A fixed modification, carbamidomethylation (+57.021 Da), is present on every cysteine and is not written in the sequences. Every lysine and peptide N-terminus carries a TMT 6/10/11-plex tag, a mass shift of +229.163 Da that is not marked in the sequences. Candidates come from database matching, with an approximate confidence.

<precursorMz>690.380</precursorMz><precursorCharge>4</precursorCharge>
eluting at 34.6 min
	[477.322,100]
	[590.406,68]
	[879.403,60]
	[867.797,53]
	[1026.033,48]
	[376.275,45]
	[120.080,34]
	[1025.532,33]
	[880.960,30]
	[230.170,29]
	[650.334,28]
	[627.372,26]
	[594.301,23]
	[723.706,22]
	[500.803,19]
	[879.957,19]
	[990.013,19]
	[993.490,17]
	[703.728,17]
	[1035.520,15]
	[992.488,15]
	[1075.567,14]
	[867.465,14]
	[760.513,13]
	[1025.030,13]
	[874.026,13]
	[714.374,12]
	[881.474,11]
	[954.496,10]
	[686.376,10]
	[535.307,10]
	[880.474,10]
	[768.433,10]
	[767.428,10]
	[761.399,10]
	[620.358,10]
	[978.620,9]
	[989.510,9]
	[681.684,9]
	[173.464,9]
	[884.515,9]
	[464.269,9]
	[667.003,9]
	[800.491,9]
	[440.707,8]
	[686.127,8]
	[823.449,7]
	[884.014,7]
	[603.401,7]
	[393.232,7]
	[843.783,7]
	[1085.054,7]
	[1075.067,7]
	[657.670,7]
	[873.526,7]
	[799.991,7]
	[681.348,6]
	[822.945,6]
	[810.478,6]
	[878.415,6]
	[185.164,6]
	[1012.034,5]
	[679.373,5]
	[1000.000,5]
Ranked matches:
  YAADNDLFFKDFAAVITK and a sodium ion in place of a proton (+21.982 Da), position not fixed by the fragments (90%)
From protein: Peroxidase (CTHT_0054130, G0SBM7) | Residues: 316-333 | Precursor neutral mass: 2757.491 Da
Fragment ions: 477.322 is y2, 590.406 is y3, 879.403 is b6, 376.275 is y1, 120.080 is Imm-F, 230.170 is tag ion, 650.334 is b4, 627.372 is y12(3+), 993.490 is b7 13C, 703.728 is y14(3+), 1035.520 is b14(2+), 992.488 is b7, 760.513 is y5, 686.376 is prec-NH3(4+) 13C, 535.307 is b3, 978.620 is y7, 884.515 is y11(2+) 13C, 464.269 is b2, 686.127 is prec-NH3(4+), 884.014 is y11(2+), 393.232 is b1, 1085.054 is b15(2+), 810.478 is y10(2+), 1000.000 is b13(2+)

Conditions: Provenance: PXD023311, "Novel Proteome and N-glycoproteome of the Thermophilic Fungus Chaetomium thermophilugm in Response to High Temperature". The specimen is from Thermochaetoides thermophila. Recorded for this sample: strain: CGMCC 3.17990; material: mycelium; medium: CCM medium; time: 3 days growth; temperature: 30, 50 and 55 °C mixed in one TMT set; fraction: 14. Digestion was done with trypsin. Measured on Q Exactive Plus (HCD).